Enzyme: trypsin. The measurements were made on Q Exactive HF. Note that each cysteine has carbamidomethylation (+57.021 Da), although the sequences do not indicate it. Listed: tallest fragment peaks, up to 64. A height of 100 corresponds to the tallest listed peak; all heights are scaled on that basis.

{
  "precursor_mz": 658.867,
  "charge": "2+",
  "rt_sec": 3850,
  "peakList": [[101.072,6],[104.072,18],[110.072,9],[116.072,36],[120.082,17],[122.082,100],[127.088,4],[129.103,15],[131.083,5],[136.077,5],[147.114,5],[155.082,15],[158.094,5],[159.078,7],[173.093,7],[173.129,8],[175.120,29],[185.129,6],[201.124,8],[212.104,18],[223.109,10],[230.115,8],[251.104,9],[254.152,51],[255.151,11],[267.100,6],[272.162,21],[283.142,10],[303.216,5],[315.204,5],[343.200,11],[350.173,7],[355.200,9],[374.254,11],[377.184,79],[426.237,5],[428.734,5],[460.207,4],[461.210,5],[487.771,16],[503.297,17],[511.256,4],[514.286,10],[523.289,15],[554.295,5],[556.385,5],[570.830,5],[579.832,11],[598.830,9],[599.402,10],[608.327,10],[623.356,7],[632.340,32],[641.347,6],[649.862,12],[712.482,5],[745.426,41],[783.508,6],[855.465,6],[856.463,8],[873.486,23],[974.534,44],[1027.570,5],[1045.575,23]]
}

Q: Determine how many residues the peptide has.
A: The peptide is 12 residues long.

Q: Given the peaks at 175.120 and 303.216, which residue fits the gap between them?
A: A residue mass of 128.095, that of lysine (K), matches the observed gap of 128.096.

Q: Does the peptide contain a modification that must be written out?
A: Modifications to report: none.

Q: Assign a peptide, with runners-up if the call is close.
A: ASLATQLEEAKR (99%)

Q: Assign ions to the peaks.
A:
254.152 → b3-H2O+
974.534 → y8+
745.426 → y6+
632.340 → y5+
175.120 → y1+
1045.575 → y9+
873.486 → y7+
272.162 → b3+
212.104 → internal-TQ-H2O
503.297 → y4+
487.771 → y8++
523.289 → y9++
155.082 → internal-AT-H2O
649.862 → precursor-H2O++
374.254 → y3+
343.200 → b4+
579.832 → y10++
514.286 → y9-H2O++
230.115 → internal-TQ
856.463 → y7-NH3+
173.129 → internal-SL-CO
201.124 → internal-SL
173.093 → internal-AT
159.078 → b2+
101.072 → immonium Q
185.129 → internal-LA
1027.570 → y9-H2O+
131.083 → a2+
428.734 → y7-NH3++
570.830 → y10-H2O++
554.295 → b6-H2O+
426.237 → b5-H2O+
303.216 → y2+
158.094 → y1-NH3+
315.204 → a4+

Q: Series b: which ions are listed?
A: b2, b3 and b4.

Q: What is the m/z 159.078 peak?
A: m/z 159.078 is identified as b2+, representing the first 2 residues (AS), charge 1+.